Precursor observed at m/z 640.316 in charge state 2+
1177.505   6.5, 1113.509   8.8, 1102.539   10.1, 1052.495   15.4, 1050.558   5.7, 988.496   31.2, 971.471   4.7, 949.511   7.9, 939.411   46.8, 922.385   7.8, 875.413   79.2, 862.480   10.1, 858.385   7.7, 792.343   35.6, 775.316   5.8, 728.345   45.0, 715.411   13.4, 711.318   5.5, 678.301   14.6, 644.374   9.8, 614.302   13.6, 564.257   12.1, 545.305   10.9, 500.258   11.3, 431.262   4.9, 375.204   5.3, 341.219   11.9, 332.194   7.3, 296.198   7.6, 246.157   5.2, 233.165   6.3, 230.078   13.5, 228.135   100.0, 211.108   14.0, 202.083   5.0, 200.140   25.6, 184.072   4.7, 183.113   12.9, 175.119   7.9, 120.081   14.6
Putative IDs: {"INIFNNGNM[Oxidation]AR": "almost certain, 99%"}
Chemical formula: C53H86N18O17S
Calculated mass: 1278.6139 Da
Observed mass: 1278.617 Da
Marked peaks: {"175.12": "y1+", "246.16": "y2+", "564.26": "y5+", "678.30": "y6+", "792.34": "y7+", "939.41": "y8+", "1052.50": "y9+", "228.14": "b2+", "341.22": "b3+", "500.26": "y5-CH4SO+", "614.30": "y6-CH4SO+", "728.35": "y7-CH4SO+", "775.32": "y7-NH3+", "875.41": "y8-CH4SO+", "922.39": "y8-NH3+", "988.50": "y9-CH4SO+", "1102.54": "y10-CH4SO+", "211.11": "b2-NH3+", "200.14": "a2+", "375.20": "int. NIF", "120.08": "imm F"}

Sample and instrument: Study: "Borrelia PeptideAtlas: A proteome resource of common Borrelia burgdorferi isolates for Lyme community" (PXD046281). The sample analysed here came from Borreliella burgdorferi. Recorded for this sample: run type: fraction series; strain: B31-5A4; extract: total proteome, high pH reversed-phase fractionation; fraction: fraction 12.